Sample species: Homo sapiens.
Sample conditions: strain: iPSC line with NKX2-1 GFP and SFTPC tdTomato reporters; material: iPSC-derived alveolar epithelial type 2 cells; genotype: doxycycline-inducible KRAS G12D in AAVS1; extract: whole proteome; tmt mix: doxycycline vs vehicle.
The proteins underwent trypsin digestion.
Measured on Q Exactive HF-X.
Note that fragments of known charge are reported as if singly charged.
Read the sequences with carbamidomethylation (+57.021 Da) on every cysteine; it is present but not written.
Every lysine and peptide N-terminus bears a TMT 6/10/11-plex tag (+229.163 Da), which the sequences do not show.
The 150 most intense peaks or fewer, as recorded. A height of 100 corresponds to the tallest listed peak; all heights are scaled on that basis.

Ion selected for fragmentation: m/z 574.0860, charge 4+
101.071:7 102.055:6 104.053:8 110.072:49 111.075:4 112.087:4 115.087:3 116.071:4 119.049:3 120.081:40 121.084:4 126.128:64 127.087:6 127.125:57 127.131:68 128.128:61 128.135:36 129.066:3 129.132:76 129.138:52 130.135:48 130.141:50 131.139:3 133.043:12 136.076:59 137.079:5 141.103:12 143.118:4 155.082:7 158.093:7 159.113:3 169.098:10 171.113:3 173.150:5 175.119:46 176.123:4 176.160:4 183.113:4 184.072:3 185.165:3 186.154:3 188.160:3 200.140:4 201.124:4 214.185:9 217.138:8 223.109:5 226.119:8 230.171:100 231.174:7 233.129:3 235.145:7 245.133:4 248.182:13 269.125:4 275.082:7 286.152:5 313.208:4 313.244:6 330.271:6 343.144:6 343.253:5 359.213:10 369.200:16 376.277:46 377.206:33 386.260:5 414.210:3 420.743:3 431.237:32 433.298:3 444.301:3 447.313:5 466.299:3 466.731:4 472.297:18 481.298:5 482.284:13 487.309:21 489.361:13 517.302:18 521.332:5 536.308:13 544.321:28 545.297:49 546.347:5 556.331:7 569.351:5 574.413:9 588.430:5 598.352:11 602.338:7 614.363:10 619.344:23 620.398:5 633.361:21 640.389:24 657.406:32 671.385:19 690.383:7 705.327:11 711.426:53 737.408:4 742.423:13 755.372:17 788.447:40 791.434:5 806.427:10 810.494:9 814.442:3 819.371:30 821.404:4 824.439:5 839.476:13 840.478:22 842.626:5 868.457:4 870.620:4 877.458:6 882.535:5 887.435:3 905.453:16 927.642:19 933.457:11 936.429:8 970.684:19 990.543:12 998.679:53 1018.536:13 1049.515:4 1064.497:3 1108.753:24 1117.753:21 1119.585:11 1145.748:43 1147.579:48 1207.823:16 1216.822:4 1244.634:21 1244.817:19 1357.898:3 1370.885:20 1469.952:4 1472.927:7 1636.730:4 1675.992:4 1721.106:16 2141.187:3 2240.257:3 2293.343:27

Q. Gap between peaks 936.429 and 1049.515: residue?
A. Between the peaks lies a gap of 113.086, matching leucine or isoleucine (L/I), for which the residue mass is 113.084.

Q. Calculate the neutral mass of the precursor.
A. By the relation M = (m/z − 1.00728) × 4, M is 2292.315 Da.

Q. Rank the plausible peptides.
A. LKGLGAFVIDSDHLGHR
Match probability: 0.99
Competing matches: none

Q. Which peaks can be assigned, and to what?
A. 175.119 y1, 369.200 y3, 482.284 y4, 619.344 y5, 821.404 y7, 936.429 y8, 1049.515 y9, 343.253 b1, 870.620 b4, 927.642 b5, 998.679 b6, 1145.748 b7, 1244.817 b8, 1357.898 b9, 1472.927 b10, 158.093 y1-NH3, 842.626 a4, 970.684 a6, 1117.753 a7, 1216.822 a8, 110.072 immonium H, 112.087 immonium R-NH3, 120.081 immonium F, 230.171 cleaved tag, 126.128 tag reporter, 127.125 tag reporter, 127.131 tag reporter, 128.128 tag reporter, 128.135 tag reporter, 129.132 tag reporter, 129.138 tag reporter, 130.135 tag reporter, 130.141 tag reporter, 131.139 tag reporter, 111.075 immonium H isotope, 121.084 immonium F isotope, 176.123 y1 isotope, 231.174 cleaved tag isotope

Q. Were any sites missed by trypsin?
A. Missed cleavage count: 1; located after K2.

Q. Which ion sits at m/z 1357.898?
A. Peak at m/z 1357.898, assigned b9: the first 9 residues (LKGLGAFVI), charge 1+.

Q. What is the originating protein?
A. Bifunctional coenzyme A synthase (COASY, Q13057), residues 378 to 394.

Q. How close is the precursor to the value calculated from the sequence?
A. By calculation the m/z is 574.0850, which means an error of +1.8 ppm.